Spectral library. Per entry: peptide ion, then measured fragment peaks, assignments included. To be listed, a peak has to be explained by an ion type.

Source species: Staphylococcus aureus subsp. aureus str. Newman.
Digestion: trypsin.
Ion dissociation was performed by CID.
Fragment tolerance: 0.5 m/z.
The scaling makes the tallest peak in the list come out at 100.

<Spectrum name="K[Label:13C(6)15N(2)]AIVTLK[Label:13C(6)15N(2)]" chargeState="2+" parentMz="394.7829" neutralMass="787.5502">
<ms2>
<Peak mz="137.09" intensity="6" ann="y1-18"/>
<Peak mz="369.29" intensity="1" ann="y3"/>
<Peak mz="385.78" intensity="100" ann="precursor-18(2+)"/>
<Peak mz="468.39" intensity="3" ann="y4"/>
<Peak mz="503.37" intensity="1" ann="b5-18"/>
<Peak mz="581.49" intensity="11" ann="y5"/>
<Peak mz="616.48" intensity="2" ann="b6-18"/>
<Peak mz="652.52" intensity="27" ann="y6"/>
<Peak mz="653.57" intensity="1" ann="y6 M+1"/>
</ms2>
</Spectrum>
ID confidence: high